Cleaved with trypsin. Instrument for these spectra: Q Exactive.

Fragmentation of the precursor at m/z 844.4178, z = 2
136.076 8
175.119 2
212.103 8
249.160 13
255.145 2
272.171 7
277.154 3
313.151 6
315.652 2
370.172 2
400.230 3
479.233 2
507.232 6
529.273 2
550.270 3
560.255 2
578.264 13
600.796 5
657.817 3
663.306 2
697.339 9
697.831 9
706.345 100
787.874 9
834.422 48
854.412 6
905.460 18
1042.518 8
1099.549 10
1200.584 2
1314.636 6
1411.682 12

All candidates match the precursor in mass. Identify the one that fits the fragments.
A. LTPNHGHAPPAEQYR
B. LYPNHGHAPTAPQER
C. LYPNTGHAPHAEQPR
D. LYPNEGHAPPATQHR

C.

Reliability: very high
Fragment ions: 136.076 Imm-Y | 175.119 y(1) | 212.103 internal PN | 249.160 a(2) | 255.145 y(2)-17 | 272.171 y(2) | 277.154 b(2) | 313.151 internal PNT | 370.172 internal PNTG | 400.230 y(3) | 507.232 internal PNTGH | 529.273 y(4) | 550.270 y(10)(2+) | 578.264 internal PNTGHA | 600.796 y(11)(2+) | 657.817 y(12)(2+) | 697.339 y(13)-18(2+) | 697.831 y(13)-17(2+) | 706.345 y(13)(2+) | 787.874 y(14)(2+) | 834.422 y(7) | 854.412 b(8) | 905.460 y(8) | 1042.518 y(9) | 1200.584 y(11) | 1314.636 y(12) | 1411.682 y(13)